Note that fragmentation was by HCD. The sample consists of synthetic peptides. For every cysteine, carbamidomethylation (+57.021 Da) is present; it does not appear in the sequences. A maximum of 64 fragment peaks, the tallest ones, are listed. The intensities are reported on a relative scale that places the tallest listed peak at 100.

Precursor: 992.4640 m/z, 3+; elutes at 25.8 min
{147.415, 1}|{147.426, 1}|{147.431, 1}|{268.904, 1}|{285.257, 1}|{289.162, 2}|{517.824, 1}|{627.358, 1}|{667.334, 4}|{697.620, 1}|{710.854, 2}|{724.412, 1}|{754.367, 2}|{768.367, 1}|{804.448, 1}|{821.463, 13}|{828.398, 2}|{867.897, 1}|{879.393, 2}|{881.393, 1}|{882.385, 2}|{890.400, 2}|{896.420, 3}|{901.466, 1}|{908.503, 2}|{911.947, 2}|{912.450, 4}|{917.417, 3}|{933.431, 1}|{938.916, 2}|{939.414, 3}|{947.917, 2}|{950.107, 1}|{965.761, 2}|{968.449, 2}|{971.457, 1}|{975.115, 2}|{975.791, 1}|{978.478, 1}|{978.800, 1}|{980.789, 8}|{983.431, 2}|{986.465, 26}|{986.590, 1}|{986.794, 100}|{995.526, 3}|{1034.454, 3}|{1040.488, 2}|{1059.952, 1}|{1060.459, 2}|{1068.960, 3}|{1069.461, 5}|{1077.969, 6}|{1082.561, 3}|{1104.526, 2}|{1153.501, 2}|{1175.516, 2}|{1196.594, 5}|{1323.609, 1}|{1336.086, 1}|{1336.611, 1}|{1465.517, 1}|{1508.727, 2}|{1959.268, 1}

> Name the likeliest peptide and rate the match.
QPERAGEGAPCPAFSSHNSSSPPPLQNR
Estimated confidence: 0.99
Close rivals: none in contention

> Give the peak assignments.
289.162 y2+; 627.358 y5+; 724.412 y6+; 821.463 y7+; 908.503 y8+; 995.526 y9+; 1082.561 y10+; 1196.594 y11+; 667.334 y12++; 710.854 y13++; 754.367 y14++; 911.947 y17++; 1040.488 y19++; 1104.526 y21++; 768.367 b7+; 896.420 b9+; 1153.501 b11+; 890.400 b17++; 1034.454 b20++; 1077.969 b21++; 879.393 b9-NH3+; 881.393 b17-H2O++; 938.916 b18-NH3++; 1068.960 b21-H2O++; 1069.461 b21-NH3++; 986.465 prec-H2O+++; 986.794 prec-NH3+++; 912.450 y17++ iso1; 939.414 b18-NH3++ iso1